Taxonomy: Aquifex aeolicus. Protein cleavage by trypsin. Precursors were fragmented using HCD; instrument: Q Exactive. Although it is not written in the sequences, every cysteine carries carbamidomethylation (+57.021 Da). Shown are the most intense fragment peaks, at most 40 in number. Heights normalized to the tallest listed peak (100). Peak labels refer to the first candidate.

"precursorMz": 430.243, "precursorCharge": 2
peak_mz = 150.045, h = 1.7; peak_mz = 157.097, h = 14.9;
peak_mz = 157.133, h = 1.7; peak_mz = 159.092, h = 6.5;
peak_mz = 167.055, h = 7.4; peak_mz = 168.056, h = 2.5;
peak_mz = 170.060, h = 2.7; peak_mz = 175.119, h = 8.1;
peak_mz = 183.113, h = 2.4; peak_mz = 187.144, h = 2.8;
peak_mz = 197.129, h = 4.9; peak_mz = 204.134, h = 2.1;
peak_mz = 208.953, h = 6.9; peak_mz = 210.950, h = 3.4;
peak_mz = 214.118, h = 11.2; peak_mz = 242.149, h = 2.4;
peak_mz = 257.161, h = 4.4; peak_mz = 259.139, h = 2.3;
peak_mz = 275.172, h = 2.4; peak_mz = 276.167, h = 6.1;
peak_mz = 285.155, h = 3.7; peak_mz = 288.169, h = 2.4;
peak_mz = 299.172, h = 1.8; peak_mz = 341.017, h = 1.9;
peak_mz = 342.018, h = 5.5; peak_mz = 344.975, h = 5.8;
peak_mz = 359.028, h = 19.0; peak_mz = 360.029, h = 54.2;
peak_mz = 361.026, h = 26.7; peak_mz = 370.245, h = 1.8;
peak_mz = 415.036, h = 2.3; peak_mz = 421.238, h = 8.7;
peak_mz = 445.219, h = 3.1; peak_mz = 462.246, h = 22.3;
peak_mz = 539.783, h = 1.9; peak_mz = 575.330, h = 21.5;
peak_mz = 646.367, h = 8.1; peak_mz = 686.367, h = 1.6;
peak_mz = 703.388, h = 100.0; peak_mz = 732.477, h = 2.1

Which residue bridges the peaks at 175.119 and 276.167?
The gap is 101.048, which matches threonine (T), residue mass 101.048.

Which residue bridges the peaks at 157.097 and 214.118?
The match is glycine (G): gap 57.021, residue mass 57.021.

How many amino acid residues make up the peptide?
Residue count: 8.

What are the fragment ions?
y1+ = 175.119, y2+ = 276.167, y3+ = 462.246, y4+ = 575.330, y4++ = 288.169, y5+ = 646.367, y6+ = 703.388, b2+ = 157.097, b3+ = 214.118, b4+ = 285.155, y2-NH3+ = 259.139, y3-NH3+ = 445.219, y6-NH3+ = 686.367, a4+ = 257.161, precursor-H2O++ = 421.238, GAL internal = 242.149, Imm-W = 159.092

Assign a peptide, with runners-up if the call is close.
GVGALWTR, probability 0.99